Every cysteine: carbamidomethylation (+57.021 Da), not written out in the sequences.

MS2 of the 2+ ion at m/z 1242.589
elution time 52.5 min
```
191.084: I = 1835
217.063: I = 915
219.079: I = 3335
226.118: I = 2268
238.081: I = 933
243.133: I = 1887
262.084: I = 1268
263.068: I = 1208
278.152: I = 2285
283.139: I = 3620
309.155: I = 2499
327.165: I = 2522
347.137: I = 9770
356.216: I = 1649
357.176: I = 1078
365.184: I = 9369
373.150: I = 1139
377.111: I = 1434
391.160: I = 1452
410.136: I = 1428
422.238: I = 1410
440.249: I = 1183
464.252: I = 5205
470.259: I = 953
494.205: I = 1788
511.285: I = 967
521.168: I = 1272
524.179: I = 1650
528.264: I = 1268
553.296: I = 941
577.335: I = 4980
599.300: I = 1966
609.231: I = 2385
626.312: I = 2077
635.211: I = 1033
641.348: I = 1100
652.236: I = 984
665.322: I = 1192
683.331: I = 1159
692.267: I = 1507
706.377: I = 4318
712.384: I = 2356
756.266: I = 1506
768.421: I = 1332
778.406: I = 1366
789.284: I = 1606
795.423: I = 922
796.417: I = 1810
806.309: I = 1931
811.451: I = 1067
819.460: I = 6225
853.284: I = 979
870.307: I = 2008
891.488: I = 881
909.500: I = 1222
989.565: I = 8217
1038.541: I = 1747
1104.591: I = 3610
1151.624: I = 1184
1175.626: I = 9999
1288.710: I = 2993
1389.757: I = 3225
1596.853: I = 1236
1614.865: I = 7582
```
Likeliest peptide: M[+15.9949]AQFDM[+15.9949]NPQTIADGILELVSMK, almost certain
Matched intensity: 80%
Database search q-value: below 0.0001
Protein: Short-chain dehydrogenase/reductase SDR (Fjoh_3192, A5FF05)
Position in protein: 226-247
Stretches of unproven order: M1-A2, P8-Q9, G14-I15, M21-K22
Fragment annotation: 1175.626: y(11)+ | 347.137: b(3)+ | 365.184: y(3)+ | 989.565: y(9)+ | 1614.865: y(15)+ | 819.460: y(7)+ | 464.252: y(4)+ | 577.335: y(5)+ | 706.377: y(6)+ | 283.139: b(3)-CH4SO+ | 1104.591: y(10)+ | 219.079: b(2)+ | 1389.757: y(13)+ | 1288.710: y(12)+ | 327.165: PQT internal | 309.155: PQT-H2O internal | 609.231: b(5)+ | 278.152: y(2)+ | 226.118: PQ internal | 626.312: PQTIAD internal | 870.307: b(7)+ | 806.309: b(7)-CH4SO+ | 243.133: LE internal | 191.084: a(2)+ | 494.205: b(4)+ | 524.179: FDM[+15.9949]N internal | 356.216: ILE internal | 692.267: b(6)-CH4SO+ | 756.266: b(6)+ | 391.160: QFD internal | 377.111: DM[+15.9949]N internal | 410.136: FDM[+15.9949] internal | 262.084: M[+15.9949]N internal | 1596.853: y(15)-H2O+ | 263.068: DM[+15.9949] internal | 440.249: PQTI internal | 357.176: IADG internal | 853.284: b(7)-NH3+ | 511.285: PQTIA internal

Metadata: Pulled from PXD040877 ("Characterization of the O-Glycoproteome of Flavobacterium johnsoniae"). Sample origin: Flavobacterium johnsoniae UW101. The peptides result from digestion with trypsin. Mass spectrometer: Orbitrap Fusion Lumos.